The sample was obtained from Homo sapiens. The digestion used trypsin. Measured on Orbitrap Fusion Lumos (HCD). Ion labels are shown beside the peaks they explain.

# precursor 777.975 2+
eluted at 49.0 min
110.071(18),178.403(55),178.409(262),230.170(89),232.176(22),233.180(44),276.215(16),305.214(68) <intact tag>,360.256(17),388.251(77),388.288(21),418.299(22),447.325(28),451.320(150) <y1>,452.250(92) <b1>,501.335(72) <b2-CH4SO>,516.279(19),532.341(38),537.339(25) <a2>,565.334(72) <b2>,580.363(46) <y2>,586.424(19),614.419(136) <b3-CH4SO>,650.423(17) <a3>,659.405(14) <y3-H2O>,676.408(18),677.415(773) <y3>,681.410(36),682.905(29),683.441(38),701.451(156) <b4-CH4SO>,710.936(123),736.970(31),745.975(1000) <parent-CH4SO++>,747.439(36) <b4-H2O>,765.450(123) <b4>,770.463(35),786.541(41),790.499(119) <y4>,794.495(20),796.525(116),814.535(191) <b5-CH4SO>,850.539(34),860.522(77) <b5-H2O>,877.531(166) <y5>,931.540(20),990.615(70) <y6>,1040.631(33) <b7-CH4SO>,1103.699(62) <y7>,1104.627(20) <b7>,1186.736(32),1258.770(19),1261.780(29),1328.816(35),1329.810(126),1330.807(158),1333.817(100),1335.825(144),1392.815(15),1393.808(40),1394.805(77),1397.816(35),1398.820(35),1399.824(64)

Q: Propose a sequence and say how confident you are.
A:
#1 (tmtpro)-M(ox)LLSLPEK(tmtpro) | 99%

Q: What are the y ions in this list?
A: y1, y2, y3, y4, y5, y6 and y7.